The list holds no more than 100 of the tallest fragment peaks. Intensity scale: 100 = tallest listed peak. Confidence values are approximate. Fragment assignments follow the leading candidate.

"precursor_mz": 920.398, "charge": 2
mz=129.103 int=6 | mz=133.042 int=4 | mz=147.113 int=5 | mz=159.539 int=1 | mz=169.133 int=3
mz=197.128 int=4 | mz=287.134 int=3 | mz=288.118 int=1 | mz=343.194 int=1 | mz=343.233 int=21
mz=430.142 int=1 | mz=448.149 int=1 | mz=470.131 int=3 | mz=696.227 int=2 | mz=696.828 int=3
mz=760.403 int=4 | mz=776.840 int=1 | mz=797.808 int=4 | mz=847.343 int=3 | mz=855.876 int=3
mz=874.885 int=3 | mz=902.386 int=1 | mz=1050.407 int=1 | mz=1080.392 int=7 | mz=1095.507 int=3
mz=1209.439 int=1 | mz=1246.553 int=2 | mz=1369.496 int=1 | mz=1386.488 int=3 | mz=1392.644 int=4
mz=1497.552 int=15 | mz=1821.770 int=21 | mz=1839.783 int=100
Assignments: 147.113 -> y1, 343.233 -> y3, 760.403 -> y6, 1095.507 -> y9, 1392.644 -> y12, 696.828 -> y12^2+, 776.840 -> y13^2+, 855.876 -> y15^2+, 288.118 -> b3, 448.149 -> b4, 1080.392 -> b10, 1209.439 -> b11, 1497.552 -> b13, 797.808 -> b14^2+, 847.343 -> b15^2+, 129.103 -> y1-H2O, 430.142 -> b4-H2O, 1839.783 -> prec, 133.042 -> immonium C(cam)
Possible peptides:
  EGTC(+57.02)PEAPTDEC(+57.02)KPVK plus a sodium ion in place of a proton (+21.982 Da), site not determined | 0.90
Protein match: Serotransferrin (TF, P02787)
Protein positions: 347-362
Organism: Homo sapiens

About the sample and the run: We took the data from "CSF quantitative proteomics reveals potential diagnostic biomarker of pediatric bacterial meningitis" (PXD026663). Source species: Homo sapiens. Sample details: material: cerebrospinal fluid. The digesting enzyme was trypsin. Instrument: Q Exactive. Charge deconvolution was applied to those fragments whose charge was readable.